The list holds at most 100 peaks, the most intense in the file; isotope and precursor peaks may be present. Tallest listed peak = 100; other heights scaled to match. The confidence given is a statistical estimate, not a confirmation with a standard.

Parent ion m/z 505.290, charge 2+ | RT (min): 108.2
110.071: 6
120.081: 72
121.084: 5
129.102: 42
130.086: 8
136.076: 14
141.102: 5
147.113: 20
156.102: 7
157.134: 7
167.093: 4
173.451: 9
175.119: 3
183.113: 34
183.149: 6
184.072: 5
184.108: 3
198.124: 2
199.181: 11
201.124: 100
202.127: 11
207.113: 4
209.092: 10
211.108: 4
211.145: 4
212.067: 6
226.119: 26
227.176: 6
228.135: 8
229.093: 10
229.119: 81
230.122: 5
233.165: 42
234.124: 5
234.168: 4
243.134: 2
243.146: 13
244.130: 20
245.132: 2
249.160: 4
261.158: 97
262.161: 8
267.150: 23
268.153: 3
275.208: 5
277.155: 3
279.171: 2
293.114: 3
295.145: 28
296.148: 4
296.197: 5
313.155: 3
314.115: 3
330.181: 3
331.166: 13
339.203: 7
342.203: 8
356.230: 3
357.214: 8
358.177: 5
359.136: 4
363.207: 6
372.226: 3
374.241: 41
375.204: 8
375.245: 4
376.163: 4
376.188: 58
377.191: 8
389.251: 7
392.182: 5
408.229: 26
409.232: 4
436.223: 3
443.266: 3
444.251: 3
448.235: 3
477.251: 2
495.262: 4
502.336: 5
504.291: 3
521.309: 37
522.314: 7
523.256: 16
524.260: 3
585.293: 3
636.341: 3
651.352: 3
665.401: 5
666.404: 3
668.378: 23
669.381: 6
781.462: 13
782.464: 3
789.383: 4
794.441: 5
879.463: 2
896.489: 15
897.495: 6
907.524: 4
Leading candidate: IDLFFLNK [high]
Theoretical neutral mass: 1008.5644 Da; Cleavages seen: 7 of 7; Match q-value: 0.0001; From protein: Carbamoyl phosphate synthase large chain (carB, Q8RG86); Protein positions: 454-461; Neutral mass: 1008.565 Da
Fragment assignments:
mz,ion
201.12,a2
261.16,y2
229.12,b2
120.08,imm. F
376.19,internal DLF
129.10,y1-H2O
374.24,y3
521.31,y4
295.15,internal FF
408.23,internal LFF
668.38,y5
267.15,internal FF-CO
147.11,y1
244.13,y2-NH3
523.26,internal DLFF
896.49,y7
243.15,y2-H2O
781.46,y6
202.13,a2 13C
375.20,internal FLN
130.09,y1-NH3
228.14,internal LN
357.21,y3-NH3
377.19,internal DLF 13C
342.20,b3
262.16,y2 13C
522.31,y4 13C
897.50,y7 13C
669.38,y5 13C
230.12,b2 13C
121.08,imm. F 13C
211.11,b2-H2O
296.15,internal FF 13C
409.23,internal LFF 13C
375.25,y3 13C
782.46,y6 13C
524.26,internal DLFF 13C
636.34,b5
356.23,y3-H2O
651.35,y5-NH3
268.15,internal FF-CO 13C
879.46,y7-NH3
245.13,y2-NH3 13C

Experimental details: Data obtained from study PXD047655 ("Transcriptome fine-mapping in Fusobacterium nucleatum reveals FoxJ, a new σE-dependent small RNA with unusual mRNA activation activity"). The biological material was derived from Fusobacterium nucleatum subsp. nucleatum ATCC 23726. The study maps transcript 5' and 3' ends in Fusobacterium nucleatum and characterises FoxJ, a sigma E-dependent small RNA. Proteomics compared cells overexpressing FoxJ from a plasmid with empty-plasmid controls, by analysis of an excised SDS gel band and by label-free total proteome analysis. Recorded for this sample: strain: ATCC 23726; material: cells; genome: NZ_CP028109.1. Proteolytic enzyme: trypsin. Run on Orbitrap Fusion, fragmented with HCD.